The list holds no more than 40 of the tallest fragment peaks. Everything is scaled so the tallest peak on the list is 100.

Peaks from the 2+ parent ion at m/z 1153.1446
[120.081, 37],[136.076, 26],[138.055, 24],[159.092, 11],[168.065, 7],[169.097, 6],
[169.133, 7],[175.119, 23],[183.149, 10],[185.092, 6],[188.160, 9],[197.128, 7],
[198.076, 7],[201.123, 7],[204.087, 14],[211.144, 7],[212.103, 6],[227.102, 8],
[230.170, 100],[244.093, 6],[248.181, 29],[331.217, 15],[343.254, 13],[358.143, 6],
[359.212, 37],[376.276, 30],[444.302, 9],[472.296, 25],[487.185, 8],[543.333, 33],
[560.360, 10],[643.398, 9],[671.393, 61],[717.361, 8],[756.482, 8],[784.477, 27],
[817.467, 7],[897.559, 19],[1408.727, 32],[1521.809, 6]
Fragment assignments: immonium F 120.08 | y1 175.12 | internal LP-CO 183.15 | internal LP 211.14 | tag ion 230.17 | internal EN 244.09 | a1 331.22 | internal PME 358.14 | b1 359.21 | a2 444.30 | b2 472.30 | internal PMEE 487.19 | b3 543.33 | a4 643.40 | b4 671.39 | a5 756.48 | b5 784.48 | b6 897.56 | y11 1408.73 | y12 1521.81
Top candidate: (tmt)-ELAQLLPMEENFLLLFR (very likely, 90%)
Mods: a TMT 6/10/11-plex tag on the N-terminus; Calculated monoisotopic mass: 2304.2755 Da; Precursor error: -0.4 ppm; Order not shown by the fragments: P7-F16

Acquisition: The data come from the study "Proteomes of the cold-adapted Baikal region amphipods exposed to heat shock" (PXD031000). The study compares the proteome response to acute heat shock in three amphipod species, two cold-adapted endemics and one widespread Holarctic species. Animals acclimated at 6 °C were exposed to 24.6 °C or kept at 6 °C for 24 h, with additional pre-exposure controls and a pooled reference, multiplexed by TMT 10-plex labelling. The sample: organism: Eulimnogammarus verrucosus; material: whole body; mixed conditions: heat shock (24.6 °C, 24 h), control 6 °C before and after exposition, pooled reference. Peptides were generated by digestion with trypsin. Acquisition instrument: Q Exactive. Multiply charged fragments may be listed at their singly charged m/z, since the data were charge-deconvoluted.